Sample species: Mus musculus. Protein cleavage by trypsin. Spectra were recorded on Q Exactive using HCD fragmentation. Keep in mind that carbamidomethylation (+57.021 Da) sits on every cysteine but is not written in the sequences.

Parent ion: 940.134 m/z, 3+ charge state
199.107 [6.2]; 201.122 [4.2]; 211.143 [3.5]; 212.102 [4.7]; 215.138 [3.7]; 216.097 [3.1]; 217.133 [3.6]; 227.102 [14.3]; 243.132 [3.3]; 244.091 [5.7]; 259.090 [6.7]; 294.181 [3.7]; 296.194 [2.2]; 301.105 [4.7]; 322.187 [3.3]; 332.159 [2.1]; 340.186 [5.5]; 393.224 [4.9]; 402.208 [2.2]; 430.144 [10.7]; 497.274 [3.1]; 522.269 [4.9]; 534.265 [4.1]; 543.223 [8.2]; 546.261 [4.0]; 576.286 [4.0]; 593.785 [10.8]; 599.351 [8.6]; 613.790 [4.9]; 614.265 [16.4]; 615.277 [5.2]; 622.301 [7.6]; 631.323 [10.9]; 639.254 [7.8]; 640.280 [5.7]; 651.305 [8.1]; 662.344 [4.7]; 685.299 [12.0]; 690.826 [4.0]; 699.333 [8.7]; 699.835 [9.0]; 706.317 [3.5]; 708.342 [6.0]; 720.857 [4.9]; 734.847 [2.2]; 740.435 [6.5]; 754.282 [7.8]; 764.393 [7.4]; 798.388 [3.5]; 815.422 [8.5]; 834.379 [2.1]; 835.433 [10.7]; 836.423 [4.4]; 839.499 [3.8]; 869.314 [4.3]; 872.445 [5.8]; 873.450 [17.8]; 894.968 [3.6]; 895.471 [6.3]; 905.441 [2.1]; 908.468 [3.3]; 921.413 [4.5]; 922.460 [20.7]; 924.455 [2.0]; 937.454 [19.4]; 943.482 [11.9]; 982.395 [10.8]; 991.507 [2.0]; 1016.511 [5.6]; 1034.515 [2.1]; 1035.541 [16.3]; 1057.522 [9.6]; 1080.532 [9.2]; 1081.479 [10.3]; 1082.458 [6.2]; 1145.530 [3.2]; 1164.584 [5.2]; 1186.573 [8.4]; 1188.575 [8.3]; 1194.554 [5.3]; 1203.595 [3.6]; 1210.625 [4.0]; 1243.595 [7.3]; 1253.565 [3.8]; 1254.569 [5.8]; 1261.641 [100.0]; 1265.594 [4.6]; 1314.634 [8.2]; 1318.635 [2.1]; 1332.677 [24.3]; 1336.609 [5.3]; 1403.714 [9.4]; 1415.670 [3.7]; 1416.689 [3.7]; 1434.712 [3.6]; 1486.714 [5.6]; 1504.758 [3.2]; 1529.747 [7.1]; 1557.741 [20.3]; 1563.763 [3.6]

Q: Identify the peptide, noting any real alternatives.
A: RLSLESEGANEGATAAPELSALEEAFR (high)

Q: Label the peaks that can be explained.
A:
ion	m/z
int. PE-CO	199.107
int. LS	201.122
int. LE-CO	215.138
int. NE-CO	216.097
int. PE	227.102
int. LE	243.132
int. NE	244.091
int. EE	259.090
y2	322.187
int. PEL	340.186
y3	393.224
y4	522.269
b11 2+	593.785
b5	599.351
b12-NH3 2+	613.790
b12 2+	622.301
y11 2+	631.323
y5	651.305
b14-H2O 2+	699.333
b14-NH3 2+	699.835
b14 2+	708.342
b15-H2O 2+	734.847
y6	764.393
b7-NH3	798.388
b7	815.422
y7	835.433
b8	872.445
y8-NH3	905.441
y8	922.460
b9	943.482
y9	1035.541
b10	1057.522
y10	1164.584
b11	1186.573
b12	1243.595
y11	1261.641
b13	1314.634
y12	1332.677
y13	1403.714
b14	1415.670
b15	1486.714
y14	1504.758
a16	1529.747
b16	1557.741

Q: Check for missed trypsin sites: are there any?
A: Yes: after R1 (1 in all).

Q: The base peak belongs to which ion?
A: Ion y11 is the peak at m/z 1261.641: the last 11 residues (PELSALEEAFR), charge 1+.